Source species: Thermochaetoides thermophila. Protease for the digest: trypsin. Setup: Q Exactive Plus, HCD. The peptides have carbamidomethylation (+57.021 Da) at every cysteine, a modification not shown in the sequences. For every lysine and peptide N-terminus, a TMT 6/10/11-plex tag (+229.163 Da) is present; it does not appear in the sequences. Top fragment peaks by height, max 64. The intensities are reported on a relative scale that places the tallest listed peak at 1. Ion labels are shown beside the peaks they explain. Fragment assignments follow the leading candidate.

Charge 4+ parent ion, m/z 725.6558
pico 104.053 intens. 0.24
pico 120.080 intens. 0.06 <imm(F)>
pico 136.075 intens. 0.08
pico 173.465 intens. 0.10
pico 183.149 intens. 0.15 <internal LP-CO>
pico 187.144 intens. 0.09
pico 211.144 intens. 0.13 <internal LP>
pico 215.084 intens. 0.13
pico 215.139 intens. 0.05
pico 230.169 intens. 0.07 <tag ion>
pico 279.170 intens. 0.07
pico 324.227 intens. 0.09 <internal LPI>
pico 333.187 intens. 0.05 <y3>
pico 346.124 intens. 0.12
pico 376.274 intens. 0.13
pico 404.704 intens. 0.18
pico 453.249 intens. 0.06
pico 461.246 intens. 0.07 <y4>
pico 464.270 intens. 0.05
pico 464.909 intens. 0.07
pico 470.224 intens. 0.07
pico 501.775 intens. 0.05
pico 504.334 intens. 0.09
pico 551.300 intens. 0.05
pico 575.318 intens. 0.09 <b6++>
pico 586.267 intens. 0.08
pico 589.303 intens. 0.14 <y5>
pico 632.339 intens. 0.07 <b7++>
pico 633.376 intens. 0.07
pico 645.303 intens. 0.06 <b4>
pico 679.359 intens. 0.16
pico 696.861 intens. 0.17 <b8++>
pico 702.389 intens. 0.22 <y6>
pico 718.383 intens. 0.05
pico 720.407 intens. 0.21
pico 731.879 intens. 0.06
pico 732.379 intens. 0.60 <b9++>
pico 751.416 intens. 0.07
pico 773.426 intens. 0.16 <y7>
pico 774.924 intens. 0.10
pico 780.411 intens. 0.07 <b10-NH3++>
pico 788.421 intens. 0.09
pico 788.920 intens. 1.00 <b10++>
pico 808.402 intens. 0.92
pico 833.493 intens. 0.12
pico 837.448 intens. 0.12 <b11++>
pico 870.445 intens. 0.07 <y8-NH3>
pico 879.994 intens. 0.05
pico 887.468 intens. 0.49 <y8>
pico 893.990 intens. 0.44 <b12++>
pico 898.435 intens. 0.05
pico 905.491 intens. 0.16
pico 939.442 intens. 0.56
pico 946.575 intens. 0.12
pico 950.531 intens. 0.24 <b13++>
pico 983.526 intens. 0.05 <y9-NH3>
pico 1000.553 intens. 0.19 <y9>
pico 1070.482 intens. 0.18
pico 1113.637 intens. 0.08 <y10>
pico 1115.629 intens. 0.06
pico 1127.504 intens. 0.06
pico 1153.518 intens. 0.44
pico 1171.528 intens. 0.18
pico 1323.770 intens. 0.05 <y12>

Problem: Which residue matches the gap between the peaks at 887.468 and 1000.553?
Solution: It works out to 113.085, which fits leucine or isoleucine (L/I) (residue mass 113.084).

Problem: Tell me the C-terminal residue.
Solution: Arginine (R).

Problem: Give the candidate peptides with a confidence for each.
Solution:
1) NADDFKNEALPILINALQQGTR, probability 0.99

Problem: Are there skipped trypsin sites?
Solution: Cleavage was missed after K6, for a total of 1.

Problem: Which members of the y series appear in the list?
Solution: y3, y4, y5, y6, y7, y8, y9, y10 and y12.